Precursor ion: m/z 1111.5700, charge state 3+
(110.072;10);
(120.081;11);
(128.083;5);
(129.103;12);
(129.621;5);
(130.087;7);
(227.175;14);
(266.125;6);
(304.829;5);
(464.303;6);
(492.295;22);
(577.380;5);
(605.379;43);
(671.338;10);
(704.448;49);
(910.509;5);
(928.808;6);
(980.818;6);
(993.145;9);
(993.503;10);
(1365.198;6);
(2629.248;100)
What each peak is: y5 = 671.338, y23 = 2629.248, y26³⁺ = 993.503, b2 = 227.175, b4 = 492.295, b5 = 605.379, b6 = 704.448, y1-H2O = 129.103, y1-NH3 = 130.087, a5 = 577.380, internal-QH = 266.125, imm(H) = 110.072, imm(F) = 120.081
Plausible peptides:
1. ILQHLVPENSSLFVGNSMPIRDVDTFFEK (tentative, 60%)
2. none of these (tentative, 40%)
Observed mass: 3331.688 Da

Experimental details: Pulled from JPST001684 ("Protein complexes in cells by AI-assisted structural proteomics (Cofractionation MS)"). Material from Bacillus subtilis subsp. subtilis str. 168 was analysed. The sample: strain: 168. Protein cleavage by trypsin. Run on Q Exactive.